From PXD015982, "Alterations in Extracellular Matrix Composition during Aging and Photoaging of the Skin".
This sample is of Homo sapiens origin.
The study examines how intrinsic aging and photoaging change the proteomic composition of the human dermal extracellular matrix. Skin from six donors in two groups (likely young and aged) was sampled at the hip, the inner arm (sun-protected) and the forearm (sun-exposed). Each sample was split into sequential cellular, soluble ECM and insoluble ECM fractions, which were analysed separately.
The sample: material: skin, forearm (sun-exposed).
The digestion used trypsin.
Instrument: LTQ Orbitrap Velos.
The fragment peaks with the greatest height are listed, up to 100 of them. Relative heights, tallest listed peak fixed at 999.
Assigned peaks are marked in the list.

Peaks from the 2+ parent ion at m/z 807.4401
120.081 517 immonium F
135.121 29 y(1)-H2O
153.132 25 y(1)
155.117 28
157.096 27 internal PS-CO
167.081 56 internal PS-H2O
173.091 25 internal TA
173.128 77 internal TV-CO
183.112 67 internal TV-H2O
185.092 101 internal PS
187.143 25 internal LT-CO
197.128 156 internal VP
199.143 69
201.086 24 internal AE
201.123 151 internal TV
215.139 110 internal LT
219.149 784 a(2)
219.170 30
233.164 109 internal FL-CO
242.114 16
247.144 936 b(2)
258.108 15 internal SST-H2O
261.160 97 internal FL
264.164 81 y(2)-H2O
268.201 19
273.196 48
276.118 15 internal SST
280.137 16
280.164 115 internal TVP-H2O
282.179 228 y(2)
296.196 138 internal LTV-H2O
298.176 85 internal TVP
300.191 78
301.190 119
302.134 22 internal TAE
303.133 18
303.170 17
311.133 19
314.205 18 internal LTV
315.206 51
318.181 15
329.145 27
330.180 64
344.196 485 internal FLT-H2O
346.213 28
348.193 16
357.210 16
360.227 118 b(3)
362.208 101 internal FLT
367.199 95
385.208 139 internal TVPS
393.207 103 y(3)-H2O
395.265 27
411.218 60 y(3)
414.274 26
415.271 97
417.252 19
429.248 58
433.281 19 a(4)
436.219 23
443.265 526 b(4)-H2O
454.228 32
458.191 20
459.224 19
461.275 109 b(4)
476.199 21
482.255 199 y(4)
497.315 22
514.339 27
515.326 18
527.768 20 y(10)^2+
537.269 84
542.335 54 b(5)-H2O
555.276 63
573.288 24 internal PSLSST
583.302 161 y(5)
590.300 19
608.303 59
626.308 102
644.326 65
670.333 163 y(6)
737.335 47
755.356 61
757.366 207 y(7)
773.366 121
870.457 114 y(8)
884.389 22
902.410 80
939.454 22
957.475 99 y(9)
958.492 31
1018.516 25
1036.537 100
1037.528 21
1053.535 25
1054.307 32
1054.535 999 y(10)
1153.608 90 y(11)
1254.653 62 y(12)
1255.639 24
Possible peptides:
1. VFLTVPSLSSTAEEK[+6.0201], probability 99%
Precursor mass error: +0.1 ppm
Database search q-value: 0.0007
Source protein: Laminin subunit alpha-4 (LAMA4, Q16363)
Location: 945-959
Protein's organism: Homo sapiens
Measured neutral mass: 1612.866 Da